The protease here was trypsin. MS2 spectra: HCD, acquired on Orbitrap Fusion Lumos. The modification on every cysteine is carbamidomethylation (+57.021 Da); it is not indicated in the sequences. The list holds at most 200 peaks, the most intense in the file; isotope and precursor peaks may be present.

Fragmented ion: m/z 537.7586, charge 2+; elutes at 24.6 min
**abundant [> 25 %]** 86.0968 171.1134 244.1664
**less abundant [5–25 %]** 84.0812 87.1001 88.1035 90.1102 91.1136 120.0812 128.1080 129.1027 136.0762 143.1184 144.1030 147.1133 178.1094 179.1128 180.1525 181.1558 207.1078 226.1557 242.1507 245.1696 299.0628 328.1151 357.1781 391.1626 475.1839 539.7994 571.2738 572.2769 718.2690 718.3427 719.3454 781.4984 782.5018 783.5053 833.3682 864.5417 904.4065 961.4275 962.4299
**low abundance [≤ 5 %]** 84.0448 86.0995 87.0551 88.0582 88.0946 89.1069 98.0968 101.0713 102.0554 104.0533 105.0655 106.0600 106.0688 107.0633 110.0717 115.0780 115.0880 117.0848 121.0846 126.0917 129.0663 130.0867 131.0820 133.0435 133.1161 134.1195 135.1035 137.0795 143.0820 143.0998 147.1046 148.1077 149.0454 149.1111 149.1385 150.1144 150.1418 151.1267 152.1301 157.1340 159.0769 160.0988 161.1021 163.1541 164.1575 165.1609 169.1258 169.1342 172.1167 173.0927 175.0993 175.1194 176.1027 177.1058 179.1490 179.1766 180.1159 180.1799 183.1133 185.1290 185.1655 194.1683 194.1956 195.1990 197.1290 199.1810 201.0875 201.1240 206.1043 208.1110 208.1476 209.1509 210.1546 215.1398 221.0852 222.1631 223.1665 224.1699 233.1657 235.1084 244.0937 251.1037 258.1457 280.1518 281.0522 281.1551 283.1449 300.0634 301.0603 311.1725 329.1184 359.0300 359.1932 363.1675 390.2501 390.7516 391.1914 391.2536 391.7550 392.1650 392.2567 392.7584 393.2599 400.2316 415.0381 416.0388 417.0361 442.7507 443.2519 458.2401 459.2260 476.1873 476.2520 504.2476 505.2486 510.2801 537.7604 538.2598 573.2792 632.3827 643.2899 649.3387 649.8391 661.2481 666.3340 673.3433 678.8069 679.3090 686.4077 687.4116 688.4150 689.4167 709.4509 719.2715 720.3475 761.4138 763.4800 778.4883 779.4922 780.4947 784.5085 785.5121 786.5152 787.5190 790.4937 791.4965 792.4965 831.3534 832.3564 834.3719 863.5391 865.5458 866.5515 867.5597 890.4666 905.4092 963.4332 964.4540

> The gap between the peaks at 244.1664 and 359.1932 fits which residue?
Measured gap 115.0268 versus residue mass 115.0269: a match to aspartate (D).

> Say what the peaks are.
86.0968 (imm L/I), 244.1664 (y2), 171.1134 (b2), 571.2738 (y5), 961.4275 (y9), 120.0812 (imm F), 962.4299 (y9 isotope), 718.3427 (y6), 143.1184 (a2), 129.1027 (y1-H2O), 328.1151 (internal-PDD), 833.3682 (y7), 147.1133 (y1), 572.2769 (y5 isotope), 357.1781 (b4), 245.1696 (y2 isotope), 904.4065 (y8), 391.1626 (internal-GADF), 87.1001 (imm L/I isotope), 475.1839 (internal-DFPD), 719.3454 (y6 isotope), 242.1507 (b3), 226.1557 (y2-H2O), 84.0812 (imm K-NH3), 476.2520 (a5), 504.2476 (b5), 963.4332 (y9 2nd isotope), 834.3719 (y7 isotope), 905.4092 (y8 isotope), 244.0937 (internal-GAD), 130.0867 (y1-NH3), 831.3534 (b8), 101.0713 (internal-GA-CO), 172.1167 (b2 isotope), 359.1932 (y3), 537.7604 (parent^2+), 538.2598 (parent^2+ isotope), 573.2792 (y5 2nd isotope), 129.0663 (internal-GA), 505.2486 (b5 isotope), 329.1184 (internal-PDD isotope), 476.1873 (internal-DFPD isotope), 720.3475 (y6 2nd isotope), 121.0846 (imm F isotope), 832.3564 (b8 isotope)

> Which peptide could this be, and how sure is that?
IGADFPDDPK
ID confidence: 0.99

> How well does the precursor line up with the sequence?
m/z (calc) = 537.7587; error = -0.3 ppm.

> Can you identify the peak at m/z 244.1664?
For m/z 244.1664, the assignment is y2: the last 2 residues (PK), charge 1+.

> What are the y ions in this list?
y1, y2, y3, y5, y6, y7, y8 and y9.

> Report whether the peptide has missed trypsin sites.
The peptide contains none.